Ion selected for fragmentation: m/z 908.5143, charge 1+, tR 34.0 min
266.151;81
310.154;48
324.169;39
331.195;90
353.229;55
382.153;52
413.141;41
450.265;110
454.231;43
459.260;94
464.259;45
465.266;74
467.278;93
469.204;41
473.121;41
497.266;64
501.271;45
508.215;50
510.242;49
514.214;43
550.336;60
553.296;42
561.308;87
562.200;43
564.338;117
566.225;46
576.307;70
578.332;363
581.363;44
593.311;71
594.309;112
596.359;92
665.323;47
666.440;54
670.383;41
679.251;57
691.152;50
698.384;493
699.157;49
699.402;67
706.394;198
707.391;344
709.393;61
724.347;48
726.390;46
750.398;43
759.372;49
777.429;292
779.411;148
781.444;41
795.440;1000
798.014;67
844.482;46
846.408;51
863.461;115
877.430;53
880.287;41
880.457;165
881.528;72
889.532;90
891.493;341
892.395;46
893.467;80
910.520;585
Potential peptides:
  IPPAAQQAL - 99%
Elemental formula: C41H69N11O12 | Calculated monoisotopic mass: 907.5127 Da | Precursor mass error: -6.3 ppm | Explained intensity: 45% | Protein: RNA-binding protein 39 (RBM39, Q14498) | Position in protein: 371-379
Explained peaks: 331.195 y3; 459.260 y4; 698.384 y7; 795.440 y8; 450.265 b5; 578.332 b6; 706.394 b7; 777.429 b8; 561.308 b6-NH3; 550.336 a6; 891.493 parent-NH3; 266.151 int PPA; 593.311 int PPAAQQ

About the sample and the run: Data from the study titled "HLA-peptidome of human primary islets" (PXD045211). Sample: Homo sapiens. No protease was added before measurement. The instrument was timsTOF SCP.